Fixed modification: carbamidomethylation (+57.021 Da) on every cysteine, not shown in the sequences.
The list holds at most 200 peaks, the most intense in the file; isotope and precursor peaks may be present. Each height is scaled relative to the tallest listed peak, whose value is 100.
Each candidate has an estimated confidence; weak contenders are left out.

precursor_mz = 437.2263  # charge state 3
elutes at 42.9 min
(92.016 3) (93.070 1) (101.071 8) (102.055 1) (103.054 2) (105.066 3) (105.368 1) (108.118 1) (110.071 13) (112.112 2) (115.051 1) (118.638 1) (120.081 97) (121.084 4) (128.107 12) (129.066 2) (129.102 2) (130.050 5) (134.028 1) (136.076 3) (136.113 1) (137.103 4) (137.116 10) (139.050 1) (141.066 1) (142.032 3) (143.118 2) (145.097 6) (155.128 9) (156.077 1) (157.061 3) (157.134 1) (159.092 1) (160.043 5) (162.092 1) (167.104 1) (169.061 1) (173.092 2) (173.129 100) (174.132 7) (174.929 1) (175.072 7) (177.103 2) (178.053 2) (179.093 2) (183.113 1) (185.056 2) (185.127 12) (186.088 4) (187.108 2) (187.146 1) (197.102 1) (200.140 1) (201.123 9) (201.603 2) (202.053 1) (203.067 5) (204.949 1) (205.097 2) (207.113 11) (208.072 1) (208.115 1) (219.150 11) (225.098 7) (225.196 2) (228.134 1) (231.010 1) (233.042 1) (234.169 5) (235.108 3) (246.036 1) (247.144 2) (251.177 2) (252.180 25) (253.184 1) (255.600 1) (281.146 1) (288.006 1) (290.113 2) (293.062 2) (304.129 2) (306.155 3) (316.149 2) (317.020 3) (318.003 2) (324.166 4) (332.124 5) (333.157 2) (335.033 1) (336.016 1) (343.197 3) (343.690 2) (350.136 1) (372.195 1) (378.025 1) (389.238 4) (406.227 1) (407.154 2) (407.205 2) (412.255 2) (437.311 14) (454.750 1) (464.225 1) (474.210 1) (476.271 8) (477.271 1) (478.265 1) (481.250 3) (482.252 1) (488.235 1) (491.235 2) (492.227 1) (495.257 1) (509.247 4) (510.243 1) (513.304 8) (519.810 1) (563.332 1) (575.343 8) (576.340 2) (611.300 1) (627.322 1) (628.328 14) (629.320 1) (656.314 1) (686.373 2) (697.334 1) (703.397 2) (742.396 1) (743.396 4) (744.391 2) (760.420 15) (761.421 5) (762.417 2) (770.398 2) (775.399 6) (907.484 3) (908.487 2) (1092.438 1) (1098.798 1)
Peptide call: SIDSFGQVSHPK[+8.0142]
Probability correct: 99%
Error: +1.3 ppm | Cleavages seen: 10 of 11 | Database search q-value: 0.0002 | Protein: Spermatogenesis-associated serine-rich protein 2 (SPATS2, Q86XZ4) | Protein positions: 364-375 | Species: Homo sapiens
Annotated peaks:
ion	m/z
imm Q	101.071
imm H	110.071
imm F	120.081
imm F isotope	121.084
y1-H2O	137.116
y1	155.128
a2	173.129
a2 isotope	174.132
int(DS-CO)	175.072
int(FG-CO)	177.103
b2-H2O	183.113
int(DS-H2O)	185.056
int(GQ)	186.088
int(VS)	187.108
int(SH-CO)	197.102
int(QV-CO)	200.140
b2	201.123
int(DS)	203.067
int(FG)	205.097
int(SF-CO)	207.113
int(SF-CO) isotope	208.115
int(SH)	225.098
int(QV)	228.134
y2-H2O	234.169
int(SF)	235.108
y2	252.180
y2 isotope	253.184
int(VSH-H2O)	306.155
b3	316.149
int(VSH)	324.166
int(DSF-H2O)	332.124
int(FGQ)	333.157
y6-H2O++	343.197
y6-NH3++	343.690
int(DSF)	350.136
y7-NH3++	372.195
y3	389.238
int(DSFG)	407.154
y4	476.271
y4 isotope	477.271
y5	575.343
y6-NH3	686.373
y6	703.397
y7-NH3	743.396
y7	760.420
y7 isotope	761.421
y8	907.484
y8 isotope	908.487

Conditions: The material is from Homo sapiens. SILAC labelling (light naive, heavy SBP-eIF4A1); streptavidin pulldown from lysates; pulldowns pooled; LC-MS/MS on Q Exactive. Sample details: strain: HEK293; material: cells; extract: streptavidin pulldown; silac mix: light naive cells vs heavy SBP-tagged eIF4A1-expressing cells. Proteins were digested with trypsin. Note that the instrument was Q Exactive.